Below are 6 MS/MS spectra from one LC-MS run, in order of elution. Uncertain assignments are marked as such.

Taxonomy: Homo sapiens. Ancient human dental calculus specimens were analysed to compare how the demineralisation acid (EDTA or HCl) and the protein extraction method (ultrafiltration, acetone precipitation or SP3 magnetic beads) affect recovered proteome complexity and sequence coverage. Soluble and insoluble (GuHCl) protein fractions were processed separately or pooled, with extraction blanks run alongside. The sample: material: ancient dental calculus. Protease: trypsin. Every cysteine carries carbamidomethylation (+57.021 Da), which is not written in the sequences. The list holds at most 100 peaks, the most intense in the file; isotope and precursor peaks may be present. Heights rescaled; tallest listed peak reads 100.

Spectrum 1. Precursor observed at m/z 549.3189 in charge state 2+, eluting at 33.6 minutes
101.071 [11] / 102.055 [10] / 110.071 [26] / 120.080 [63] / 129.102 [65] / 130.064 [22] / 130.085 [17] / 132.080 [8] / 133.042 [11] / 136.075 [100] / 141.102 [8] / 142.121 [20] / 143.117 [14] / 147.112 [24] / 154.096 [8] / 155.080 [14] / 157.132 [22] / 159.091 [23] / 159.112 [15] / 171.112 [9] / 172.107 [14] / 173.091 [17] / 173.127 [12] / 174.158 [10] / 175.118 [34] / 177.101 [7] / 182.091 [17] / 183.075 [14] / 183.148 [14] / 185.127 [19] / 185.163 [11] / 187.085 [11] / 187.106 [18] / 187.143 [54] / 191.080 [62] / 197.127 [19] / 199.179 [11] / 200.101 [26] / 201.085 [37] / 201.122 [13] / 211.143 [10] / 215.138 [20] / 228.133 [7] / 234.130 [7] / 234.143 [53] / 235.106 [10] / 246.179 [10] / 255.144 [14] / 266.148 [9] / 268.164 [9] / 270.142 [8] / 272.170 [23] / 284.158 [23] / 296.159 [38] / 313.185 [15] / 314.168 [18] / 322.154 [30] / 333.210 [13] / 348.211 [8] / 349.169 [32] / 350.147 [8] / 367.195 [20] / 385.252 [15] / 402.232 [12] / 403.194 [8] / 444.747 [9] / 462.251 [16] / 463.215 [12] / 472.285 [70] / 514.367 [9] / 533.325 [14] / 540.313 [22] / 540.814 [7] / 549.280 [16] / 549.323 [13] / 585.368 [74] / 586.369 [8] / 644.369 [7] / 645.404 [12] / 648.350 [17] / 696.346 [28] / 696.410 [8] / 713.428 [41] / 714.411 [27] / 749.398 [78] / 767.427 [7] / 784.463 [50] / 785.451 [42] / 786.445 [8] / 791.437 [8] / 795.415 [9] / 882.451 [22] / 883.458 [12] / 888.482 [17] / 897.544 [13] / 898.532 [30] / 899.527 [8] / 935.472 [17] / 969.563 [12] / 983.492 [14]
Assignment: Q(deam)ALAQISLPR
Posterior probability: 0.80
Runners-up: QALAQ(deam)ISLPR 0.15
The site of the modification is ambiguous.
Ions assigned (best match):
- imm. Q, 101.071
- a1, 102.055
- a2, 173.091
- y1, 175.118
- b2-H2O, 183.075
- b2, 201.085
- y2-NH3, 255.144
- y2, 272.170
- b3-H2O, 296.159
- internal LAQ, 313.185
- b3, 314.168
- y6-H2O++, 348.211
- b4-H2O, 367.195
- y3, 385.252
- y4, 472.285
- prec-H2O++, 540.313
- prec-H2O++ isotope, 540.814
- y5, 585.368
- y5 isotope, 586.369
- b7-NH3, 696.346
- y6, 713.428
- y7, 784.463
- y8, 897.544

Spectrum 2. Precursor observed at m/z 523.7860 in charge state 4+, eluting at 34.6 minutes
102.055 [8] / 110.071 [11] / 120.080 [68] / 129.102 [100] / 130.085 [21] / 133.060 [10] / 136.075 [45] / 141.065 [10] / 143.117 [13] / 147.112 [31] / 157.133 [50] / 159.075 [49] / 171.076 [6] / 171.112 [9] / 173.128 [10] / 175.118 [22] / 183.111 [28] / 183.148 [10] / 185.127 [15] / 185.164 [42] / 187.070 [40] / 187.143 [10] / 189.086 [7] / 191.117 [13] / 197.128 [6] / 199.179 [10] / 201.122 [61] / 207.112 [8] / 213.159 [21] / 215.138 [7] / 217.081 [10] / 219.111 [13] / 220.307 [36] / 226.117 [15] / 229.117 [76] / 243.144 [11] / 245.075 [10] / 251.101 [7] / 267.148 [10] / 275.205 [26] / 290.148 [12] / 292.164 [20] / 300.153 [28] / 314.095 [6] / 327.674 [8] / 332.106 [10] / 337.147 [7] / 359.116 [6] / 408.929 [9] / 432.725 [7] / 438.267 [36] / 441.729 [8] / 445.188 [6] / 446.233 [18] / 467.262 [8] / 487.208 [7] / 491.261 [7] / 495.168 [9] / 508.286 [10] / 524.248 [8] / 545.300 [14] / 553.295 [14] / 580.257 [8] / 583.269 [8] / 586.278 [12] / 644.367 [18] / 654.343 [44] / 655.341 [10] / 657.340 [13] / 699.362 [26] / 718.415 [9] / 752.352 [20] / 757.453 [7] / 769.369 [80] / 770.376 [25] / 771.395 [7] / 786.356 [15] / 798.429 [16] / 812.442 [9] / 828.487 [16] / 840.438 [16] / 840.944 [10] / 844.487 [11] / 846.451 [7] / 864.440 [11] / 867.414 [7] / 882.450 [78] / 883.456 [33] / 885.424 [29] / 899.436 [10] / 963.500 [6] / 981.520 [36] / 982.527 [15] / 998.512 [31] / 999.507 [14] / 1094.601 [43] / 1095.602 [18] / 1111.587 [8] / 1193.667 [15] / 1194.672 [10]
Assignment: IDALN(deam)ENKVLVLDTDYKK
Posterior probability: 0.70
Runners-up: IDALNEN(deam)KVLVLDTDYKK 0.25
The site of the modification is ambiguous.
Ions assigned (best match):
- imm. E, 102.055
- y1-H2O, 129.102
- y1-NH3, 130.085
- imm. Y, 136.075
- y1, 147.112
- internal AL-CO, 157.133
- internal DA-CO, 159.075
- internal AL, 185.127
- internal VL-CO, 185.164
- internal DA, 187.070
- internal DT-CO, 189.086
- a2, 201.122
- internal VL, 213.159
- internal DT, 217.081
- b2, 229.117
- internal NK, 243.144
- internal N(deam)E, 245.075
- y2, 275.205
- internal YK, 292.164
- b3, 300.153
- internal DTD-H2O, 314.095
- y5++, 327.674
- internal DTD, 332.106
- internal N(deam)EN, 359.116
- y7-H2O++, 432.725
- y3, 438.267
- y7++, 441.729
- internal LDTD, 445.188
- internal N(deam)ENK, 487.208
- y8++, 491.261
- internal DTDY, 495.168
- y4, 553.295
- y5, 654.343
- y5 isotope, 655.341
- y12++, 718.415
- y6, 769.369
- y6 isotope, 770.376
- y14++, 840.438
- y14++ isotope, 840.944
- y7-H2O, 864.440
- y7, 882.450
- y7 isotope, 883.456
- b8, 899.436
- y8-H2O, 963.500
- y8, 981.520
- y8 isotope, 982.527
- b9, 998.512
- b9 isotope, 999.507
- y9, 1094.601
- y9 isotope, 1095.602
- b10, 1111.587
- y10, 1193.667
- y10 isotope, 1194.672

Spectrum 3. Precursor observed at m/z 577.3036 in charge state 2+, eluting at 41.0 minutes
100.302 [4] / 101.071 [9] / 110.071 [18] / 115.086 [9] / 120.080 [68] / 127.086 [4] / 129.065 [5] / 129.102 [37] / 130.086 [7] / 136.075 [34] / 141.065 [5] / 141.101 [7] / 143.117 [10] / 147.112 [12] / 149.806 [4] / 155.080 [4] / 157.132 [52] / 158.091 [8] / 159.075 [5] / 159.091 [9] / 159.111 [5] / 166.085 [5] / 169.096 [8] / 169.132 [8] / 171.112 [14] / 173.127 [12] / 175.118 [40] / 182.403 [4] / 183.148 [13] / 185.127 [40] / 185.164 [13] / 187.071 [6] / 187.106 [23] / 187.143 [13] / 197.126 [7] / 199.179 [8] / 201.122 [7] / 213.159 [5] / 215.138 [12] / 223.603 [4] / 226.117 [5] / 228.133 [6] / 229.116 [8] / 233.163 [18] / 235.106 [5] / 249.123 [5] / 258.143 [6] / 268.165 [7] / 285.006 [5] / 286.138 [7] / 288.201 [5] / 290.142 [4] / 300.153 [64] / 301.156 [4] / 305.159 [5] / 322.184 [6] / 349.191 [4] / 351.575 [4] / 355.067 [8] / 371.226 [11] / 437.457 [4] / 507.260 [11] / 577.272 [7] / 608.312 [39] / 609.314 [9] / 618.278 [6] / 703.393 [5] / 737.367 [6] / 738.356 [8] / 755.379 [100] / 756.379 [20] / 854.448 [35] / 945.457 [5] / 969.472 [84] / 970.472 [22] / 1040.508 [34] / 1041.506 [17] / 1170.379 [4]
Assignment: IAN(deam)VFTNAFR
Posterior probability: 0.99
Ions assigned:
- imm. F, 120.080
- a2, 157.132
- y1-NH3, 158.091
- internal AN(deam)-CO, 159.075
- y1, 175.118
- b2, 185.127
- internal AN(deam), 187.071
- internal FT, 249.123
- internal AN(deam)V, 286.138
- b3, 300.153
- b3 isotope, 301.156
- y2-NH3, 305.159
- y2, 322.184
- y4, 507.260
- y5, 608.312
- y5 isotope, 609.314
- y6-H2O, 737.367
- y6-NH3, 738.356
- y6, 755.379
- y6 isotope, 756.379
- y7, 854.448
- y8, 969.472
- y8 isotope, 970.472
- y9, 1040.508
- y9 isotope, 1041.506

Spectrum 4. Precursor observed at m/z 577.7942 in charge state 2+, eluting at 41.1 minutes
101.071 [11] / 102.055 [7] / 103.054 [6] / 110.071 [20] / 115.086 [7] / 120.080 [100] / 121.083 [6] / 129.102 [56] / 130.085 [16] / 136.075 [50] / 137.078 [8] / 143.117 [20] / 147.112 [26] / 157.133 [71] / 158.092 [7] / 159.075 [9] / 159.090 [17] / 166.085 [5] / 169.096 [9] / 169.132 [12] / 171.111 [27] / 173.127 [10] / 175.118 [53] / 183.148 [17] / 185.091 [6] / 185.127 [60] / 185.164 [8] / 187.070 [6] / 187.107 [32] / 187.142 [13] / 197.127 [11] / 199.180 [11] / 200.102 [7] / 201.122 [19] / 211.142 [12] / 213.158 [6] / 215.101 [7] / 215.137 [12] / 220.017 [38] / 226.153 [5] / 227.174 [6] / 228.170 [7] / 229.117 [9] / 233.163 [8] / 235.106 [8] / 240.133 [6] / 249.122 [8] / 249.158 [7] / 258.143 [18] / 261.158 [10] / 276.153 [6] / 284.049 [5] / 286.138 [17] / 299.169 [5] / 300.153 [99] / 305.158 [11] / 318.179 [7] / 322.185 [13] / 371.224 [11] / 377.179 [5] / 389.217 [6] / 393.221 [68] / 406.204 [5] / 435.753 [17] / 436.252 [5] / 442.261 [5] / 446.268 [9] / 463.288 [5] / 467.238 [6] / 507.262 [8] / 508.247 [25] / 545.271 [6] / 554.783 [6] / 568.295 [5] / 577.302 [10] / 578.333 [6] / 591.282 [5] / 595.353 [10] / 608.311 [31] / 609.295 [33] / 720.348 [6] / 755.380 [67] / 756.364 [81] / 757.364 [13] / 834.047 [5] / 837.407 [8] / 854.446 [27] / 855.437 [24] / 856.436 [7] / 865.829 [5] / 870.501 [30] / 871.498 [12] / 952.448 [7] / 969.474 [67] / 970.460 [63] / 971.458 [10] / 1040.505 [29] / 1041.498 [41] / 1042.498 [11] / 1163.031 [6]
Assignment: IAN(deam)VFTN(deam)AFR
Posterior probability: 0.98
Ions assigned:
- imm. F, 120.080
- imm. F isotope, 121.083
- a2, 157.133
- y1-NH3, 158.092
- internal AN(deam)-CO, 159.075
- y1, 175.118
- b2, 185.127
- internal AN(deam), 187.070
- internal N(deam)V-CO, 187.107
- internal N(deam)V, 215.101
- internal FT, 249.122
- internal AN(deam)V, 286.138
- b3, 300.153
- y2-NH3, 305.158
- y2, 322.185
- y3, 393.221
- y4, 508.247
- y5-H2O, 591.282
- y5, 609.295
- y6, 756.364
- y6 isotope, 757.364
- y7, 855.437
- y7 isotope, 856.436
- y8-H2O, 952.448
- y8, 970.460
- y8 isotope, 971.458
- y9, 1041.498
- y9 isotope, 1042.498

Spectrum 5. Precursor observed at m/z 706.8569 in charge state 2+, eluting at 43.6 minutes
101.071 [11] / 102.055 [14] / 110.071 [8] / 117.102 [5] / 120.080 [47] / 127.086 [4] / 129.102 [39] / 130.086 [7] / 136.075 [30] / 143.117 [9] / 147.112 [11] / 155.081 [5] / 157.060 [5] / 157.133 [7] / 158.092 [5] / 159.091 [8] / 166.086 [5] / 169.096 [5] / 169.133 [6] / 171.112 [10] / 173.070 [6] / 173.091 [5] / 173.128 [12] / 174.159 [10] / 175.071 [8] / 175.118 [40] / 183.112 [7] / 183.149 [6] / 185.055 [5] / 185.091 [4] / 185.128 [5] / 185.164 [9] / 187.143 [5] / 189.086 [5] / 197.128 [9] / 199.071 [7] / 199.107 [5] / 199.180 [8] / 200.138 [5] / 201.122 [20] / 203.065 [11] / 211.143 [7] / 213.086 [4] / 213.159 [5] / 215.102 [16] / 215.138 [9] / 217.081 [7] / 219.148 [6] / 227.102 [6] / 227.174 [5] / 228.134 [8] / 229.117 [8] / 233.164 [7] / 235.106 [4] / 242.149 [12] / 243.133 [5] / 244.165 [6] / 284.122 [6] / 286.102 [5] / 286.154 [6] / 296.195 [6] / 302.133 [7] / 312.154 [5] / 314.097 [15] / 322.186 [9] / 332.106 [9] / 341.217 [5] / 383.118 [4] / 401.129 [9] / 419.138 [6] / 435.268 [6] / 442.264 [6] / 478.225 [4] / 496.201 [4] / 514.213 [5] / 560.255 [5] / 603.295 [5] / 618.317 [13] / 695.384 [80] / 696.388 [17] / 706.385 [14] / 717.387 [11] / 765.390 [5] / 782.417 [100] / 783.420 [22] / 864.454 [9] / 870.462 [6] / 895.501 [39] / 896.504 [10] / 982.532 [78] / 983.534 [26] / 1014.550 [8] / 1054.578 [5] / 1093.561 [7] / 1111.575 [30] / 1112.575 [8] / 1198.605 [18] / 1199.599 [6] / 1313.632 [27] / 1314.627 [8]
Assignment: VN(deam)SQ(deam)SLSPYLFR
Posterior probability: 0.99
Ions assigned:
- imm. F, 120.080
- imm. Y, 136.075
- y1-NH3, 158.092
- internal SL-CO, 173.128
- internal N(deam)S-CO, 175.071
- y1, 175.118
- internal SL-H2O, 183.112
- internal N(deam)S-H2O, 185.055
- internal SP, 185.091
- internal SQ(deam)-CO, 189.086
- internal SQ(deam)-H2O, 199.071
- internal SL, 201.122
- internal N(deam)S, 203.065
- b2, 215.102
- internal SQ(deam), 217.081
- b3-H2O, 284.122
- b3, 302.133
- internal N(deam)SQ(deam)-H2O, 314.097
- y2, 322.186
- internal N(deam)SQ(deam), 332.106
- internal N(deam)SQ(deam)S, 419.138
- y3, 435.268
- y5, 695.384
- y5 isotope, 696.388
- y6-NH3, 765.390
- y6, 782.417
- y6 isotope, 783.420
- y7, 895.501
- y7 isotope, 896.504
- y8, 982.532
- y8 isotope, 983.534
- y9-H2O, 1093.561
- y9, 1111.575
- y9 isotope, 1112.575
- y10, 1198.605
- y10 isotope, 1199.599
- y11, 1313.632
- y11 isotope, 1314.627

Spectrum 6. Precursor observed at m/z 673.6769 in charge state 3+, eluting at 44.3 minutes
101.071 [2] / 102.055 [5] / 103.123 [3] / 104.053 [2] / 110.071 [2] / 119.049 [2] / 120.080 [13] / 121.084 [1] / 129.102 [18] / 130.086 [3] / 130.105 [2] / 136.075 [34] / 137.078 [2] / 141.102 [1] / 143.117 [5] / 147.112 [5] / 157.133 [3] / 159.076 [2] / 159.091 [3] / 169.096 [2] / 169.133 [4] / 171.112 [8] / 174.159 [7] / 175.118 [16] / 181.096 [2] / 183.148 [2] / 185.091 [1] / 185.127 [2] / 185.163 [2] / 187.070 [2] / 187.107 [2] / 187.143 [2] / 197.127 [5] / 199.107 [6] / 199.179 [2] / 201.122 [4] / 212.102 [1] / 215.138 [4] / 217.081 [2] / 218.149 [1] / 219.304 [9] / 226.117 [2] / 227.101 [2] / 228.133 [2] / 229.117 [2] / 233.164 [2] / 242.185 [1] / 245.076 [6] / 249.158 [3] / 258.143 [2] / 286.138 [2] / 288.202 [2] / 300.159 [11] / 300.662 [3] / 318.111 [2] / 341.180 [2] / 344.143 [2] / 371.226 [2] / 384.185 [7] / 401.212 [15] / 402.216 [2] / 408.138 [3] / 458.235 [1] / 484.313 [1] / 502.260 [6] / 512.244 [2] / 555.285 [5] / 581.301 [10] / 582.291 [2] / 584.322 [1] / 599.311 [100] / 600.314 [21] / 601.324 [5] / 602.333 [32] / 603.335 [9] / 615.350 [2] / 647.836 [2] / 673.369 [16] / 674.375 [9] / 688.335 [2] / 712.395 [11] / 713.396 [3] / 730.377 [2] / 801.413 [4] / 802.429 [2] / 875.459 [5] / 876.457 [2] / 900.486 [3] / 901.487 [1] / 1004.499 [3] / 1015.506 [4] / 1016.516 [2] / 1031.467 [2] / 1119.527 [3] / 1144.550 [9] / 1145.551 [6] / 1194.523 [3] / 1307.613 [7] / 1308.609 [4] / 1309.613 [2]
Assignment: unidentified